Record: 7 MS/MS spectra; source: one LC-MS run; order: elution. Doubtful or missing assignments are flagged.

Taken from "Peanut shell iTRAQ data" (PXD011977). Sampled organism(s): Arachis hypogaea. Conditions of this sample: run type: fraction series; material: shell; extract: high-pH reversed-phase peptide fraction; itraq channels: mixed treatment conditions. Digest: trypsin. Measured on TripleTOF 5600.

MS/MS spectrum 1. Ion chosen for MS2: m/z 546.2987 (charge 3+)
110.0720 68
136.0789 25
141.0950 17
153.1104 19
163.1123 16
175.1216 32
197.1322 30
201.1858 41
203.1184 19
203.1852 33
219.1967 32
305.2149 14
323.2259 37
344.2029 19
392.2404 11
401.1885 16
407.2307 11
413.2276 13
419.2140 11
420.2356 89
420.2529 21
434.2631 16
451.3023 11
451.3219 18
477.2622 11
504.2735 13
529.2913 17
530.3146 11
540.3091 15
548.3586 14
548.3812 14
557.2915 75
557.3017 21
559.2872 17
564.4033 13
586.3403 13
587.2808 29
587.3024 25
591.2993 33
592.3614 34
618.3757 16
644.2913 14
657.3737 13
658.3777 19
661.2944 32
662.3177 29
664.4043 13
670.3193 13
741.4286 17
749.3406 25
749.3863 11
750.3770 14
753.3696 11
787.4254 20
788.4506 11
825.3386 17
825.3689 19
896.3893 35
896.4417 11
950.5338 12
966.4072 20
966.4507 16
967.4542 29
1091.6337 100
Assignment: no peptide assigned
Observed mass: 1635.874 Da

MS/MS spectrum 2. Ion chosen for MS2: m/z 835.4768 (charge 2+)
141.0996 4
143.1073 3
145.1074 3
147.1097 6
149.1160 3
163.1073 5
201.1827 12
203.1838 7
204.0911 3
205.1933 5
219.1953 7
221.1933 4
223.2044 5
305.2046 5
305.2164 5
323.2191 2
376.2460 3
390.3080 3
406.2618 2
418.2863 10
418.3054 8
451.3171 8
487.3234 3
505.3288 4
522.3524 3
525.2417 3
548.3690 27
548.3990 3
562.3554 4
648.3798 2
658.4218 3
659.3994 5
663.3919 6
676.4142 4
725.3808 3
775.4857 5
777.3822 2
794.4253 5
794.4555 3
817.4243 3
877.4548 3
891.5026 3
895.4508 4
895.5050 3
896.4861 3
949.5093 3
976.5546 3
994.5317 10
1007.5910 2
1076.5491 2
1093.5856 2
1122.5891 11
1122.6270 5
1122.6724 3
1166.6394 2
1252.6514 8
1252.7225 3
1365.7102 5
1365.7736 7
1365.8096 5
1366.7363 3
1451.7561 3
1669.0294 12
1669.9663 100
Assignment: (+304.21)-LSGTMTVQPK(+304.21)
Conf.: 85%
Other possibilities: something else, probability 15%
PTMs: an iTRAQ 8-plex tag on the N-terminus and an iTRAQ 8-plex tag on K10 | Chemical formula: C59[13C]14H128N18[15N]2O21S | Theoretical neutral mass: 1668.9694 Da | Bonds covered: 7 of 9 | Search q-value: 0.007 | Observed mass: 1668.939 Da
Fragment annotation:
a1	390.3080
y1	451.3171
b2-H2O	487.3234
b2	505.3288
y2	548.3690
b3	562.3554
y3-H2O	658.4218
y3-NH3	659.3994
b4	663.3919
y4	775.4857
b5	794.4253
b7-H2O	976.5546
y6	1007.5910
b8	1122.6270
p	1669.9663

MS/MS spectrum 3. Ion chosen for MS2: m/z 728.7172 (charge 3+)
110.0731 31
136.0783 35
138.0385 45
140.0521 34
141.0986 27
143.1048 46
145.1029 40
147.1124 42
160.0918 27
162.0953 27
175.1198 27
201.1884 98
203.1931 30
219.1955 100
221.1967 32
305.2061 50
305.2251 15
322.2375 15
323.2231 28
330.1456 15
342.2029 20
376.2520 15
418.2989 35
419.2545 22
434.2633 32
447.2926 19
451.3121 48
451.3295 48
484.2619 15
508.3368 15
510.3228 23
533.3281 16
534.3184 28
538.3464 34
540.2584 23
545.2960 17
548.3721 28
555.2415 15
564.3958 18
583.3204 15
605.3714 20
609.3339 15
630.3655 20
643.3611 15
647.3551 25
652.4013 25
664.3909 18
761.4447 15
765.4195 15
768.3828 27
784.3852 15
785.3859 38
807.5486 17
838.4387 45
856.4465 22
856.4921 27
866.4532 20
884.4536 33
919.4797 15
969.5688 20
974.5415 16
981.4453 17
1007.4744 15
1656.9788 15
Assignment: no reliable match
Observed mass: 2183.130 Da

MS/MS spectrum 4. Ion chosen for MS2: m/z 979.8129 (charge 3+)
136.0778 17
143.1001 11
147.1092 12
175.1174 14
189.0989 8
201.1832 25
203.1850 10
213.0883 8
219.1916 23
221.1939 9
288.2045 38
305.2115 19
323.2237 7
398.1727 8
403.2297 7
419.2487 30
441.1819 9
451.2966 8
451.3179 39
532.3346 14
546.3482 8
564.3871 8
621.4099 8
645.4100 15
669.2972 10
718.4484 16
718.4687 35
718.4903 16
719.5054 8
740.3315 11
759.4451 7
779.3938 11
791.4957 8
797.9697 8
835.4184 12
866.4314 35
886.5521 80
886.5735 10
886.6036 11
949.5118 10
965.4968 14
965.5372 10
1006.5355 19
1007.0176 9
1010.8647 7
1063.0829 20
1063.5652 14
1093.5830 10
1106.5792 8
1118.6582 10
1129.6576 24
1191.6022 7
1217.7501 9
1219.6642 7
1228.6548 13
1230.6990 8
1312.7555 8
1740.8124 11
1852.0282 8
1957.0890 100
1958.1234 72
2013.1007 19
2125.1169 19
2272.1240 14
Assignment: unidentified
Observed mass: 2936.417 Da

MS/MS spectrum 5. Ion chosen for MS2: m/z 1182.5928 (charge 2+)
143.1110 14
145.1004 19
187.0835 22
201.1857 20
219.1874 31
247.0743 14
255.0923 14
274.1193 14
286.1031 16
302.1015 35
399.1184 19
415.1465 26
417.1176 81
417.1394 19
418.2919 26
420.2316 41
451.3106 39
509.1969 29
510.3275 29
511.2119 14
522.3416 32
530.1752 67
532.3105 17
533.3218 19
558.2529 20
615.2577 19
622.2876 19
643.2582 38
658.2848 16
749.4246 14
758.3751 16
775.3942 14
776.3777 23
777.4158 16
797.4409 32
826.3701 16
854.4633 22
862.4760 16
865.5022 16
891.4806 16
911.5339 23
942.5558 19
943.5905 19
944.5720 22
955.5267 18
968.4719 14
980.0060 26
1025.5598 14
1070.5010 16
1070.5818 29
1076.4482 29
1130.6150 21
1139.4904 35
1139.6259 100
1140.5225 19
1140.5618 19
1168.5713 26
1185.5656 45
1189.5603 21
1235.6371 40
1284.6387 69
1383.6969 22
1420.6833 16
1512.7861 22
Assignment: no reliable match
Observed mass: 2363.171 Da

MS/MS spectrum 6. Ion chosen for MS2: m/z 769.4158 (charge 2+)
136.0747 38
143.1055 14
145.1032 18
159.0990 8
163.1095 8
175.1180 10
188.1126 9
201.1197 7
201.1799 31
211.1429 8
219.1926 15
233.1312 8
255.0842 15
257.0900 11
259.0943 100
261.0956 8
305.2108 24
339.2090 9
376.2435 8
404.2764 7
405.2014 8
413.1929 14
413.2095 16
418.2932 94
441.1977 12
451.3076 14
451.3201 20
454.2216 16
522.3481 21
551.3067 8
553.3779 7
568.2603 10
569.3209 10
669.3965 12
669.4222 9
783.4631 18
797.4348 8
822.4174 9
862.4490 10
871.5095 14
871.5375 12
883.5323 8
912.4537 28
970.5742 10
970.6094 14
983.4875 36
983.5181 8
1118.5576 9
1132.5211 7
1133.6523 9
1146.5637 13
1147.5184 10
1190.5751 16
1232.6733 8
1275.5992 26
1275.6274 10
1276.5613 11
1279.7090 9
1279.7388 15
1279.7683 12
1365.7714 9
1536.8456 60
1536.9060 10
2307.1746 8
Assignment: no peptide assigned
Observed mass: 1536.817 Da

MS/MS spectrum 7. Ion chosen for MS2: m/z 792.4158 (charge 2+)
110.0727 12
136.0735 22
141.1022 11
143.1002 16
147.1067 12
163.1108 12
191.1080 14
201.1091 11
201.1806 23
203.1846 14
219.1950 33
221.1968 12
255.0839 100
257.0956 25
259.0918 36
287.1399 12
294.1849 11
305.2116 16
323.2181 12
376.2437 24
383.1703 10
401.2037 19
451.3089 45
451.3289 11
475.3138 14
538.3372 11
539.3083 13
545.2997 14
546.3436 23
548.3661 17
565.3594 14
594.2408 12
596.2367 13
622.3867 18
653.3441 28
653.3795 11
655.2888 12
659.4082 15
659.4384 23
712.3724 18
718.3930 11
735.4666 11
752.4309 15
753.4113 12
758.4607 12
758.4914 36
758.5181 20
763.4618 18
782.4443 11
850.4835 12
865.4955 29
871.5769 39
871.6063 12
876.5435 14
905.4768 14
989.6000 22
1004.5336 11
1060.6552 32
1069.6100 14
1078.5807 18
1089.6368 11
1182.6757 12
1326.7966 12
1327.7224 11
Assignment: (+304.21)-IGFNGGGYLEPGV
Conf.: 25%
Other possibilities: something else, probability 75%
Observed mass: 1582.817 Da
Fragment annotation:
immonium Y	136.0735
intact tag	305.2116
y4	401.2037
b2	475.3138
b3	622.3867
b6	850.4835